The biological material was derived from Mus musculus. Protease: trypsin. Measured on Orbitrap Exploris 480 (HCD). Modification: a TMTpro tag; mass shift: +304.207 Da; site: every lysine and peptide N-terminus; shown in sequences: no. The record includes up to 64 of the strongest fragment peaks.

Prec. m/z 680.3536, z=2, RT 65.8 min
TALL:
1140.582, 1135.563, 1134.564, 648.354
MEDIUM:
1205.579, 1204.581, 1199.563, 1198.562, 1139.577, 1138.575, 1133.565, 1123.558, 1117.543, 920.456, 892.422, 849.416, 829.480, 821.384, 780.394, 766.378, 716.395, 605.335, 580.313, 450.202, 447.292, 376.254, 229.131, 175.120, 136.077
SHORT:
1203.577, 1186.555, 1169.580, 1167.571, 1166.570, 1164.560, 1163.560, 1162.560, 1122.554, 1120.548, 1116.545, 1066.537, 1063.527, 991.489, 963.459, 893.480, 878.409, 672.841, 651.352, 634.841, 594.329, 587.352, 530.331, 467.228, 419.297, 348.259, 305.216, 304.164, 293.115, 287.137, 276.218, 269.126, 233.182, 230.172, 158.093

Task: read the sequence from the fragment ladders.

The precursor sits at m/z 680.3536 with charge 2+, so the neutral mass is 1358.693 Da.

The y-ion series, read from the C-terminus, with a start of 19.018 (water plus a proton):
y1 175.120: +156.102 = R
y2 304.164: +129.044 = E
y3 467.228: +163.064 = Y
y4 580.313: +113.085 = L/I
y(n) 766.378: +186.065 = a gap that fits W, or A + D, or E + G (order open)
Delta mass, final y ion to intact peptide (MH+): 593.32 = residues left unassigned

Starting from a proton (1.007), the b series reads from the N-terminus:
b1 376.254: +375.247 = A with the terminal +304.21
b2 447.292: +71.038 = A
b3 594.329: +147.037 = M(+15.99)
b4 651.352: +57.023 = G
b5 780.394: +129.042 = E
b6 893.480: +113.086 = L/I
The whole peptide (MH+ - H2O) lies 448.21 above the last b ion, matching residues left unassigned

The matching peptide is AAM(ox)GELYER; 1358.682 Da is its calculated mass. Note that the steps do not separate L from I.

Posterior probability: 0.99
Ion assignments: 648.354 precursor-CH4SO++, 175.120 y1, 580.313 y4, 716.395 b5-CH4SO, 136.077 imm. Y, 766.378 y6, 376.254 b1, 829.480 b6-CH4SO, 780.394 b5, 920.456 y8-CH4SO, 447.292 b2, 450.202 y3-NH3, 849.416 y7-CH4SO, 348.259 a1, 893.480 b6, 305.216 cleaved tag, 158.093 y1-NH3, 287.137 y2-NH3, 304.164 y2, 1167.571 b8-H2O, 530.331 b3-CH4SO, 467.228 y3, 587.352 b4-CH4SO, 594.329 b3, 419.297 a2, 651.352 b4